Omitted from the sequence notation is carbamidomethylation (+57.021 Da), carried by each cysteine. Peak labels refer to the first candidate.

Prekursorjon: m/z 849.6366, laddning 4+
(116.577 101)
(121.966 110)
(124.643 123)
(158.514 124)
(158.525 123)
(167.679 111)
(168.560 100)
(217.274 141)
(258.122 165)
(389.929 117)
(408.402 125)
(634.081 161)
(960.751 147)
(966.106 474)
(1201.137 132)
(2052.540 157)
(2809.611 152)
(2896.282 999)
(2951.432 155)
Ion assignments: 2896.282 is y(29), 966.106 is y(29)^3, 258.122 is b(2) +AW
Assignment: AWNQPGNNGQDRDPWGSSKPGGNSEGNGNKGGR 60%; alternatively none of these 40%

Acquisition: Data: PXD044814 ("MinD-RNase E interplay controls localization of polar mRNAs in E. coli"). Sample species: Escherichia coli. Sample details: strain: chi1488 (minicell-producing); material: minicells (cell poles); extract: anti-GFP pull-down of MS2-GFP-bound RNA, on-bead tryptic digest. Enzyme: trypsin. Acquisition instrument: Q Exactive Plus. Processing: isotope clusters collapsed and converted to charge 1; other peaks left as measured.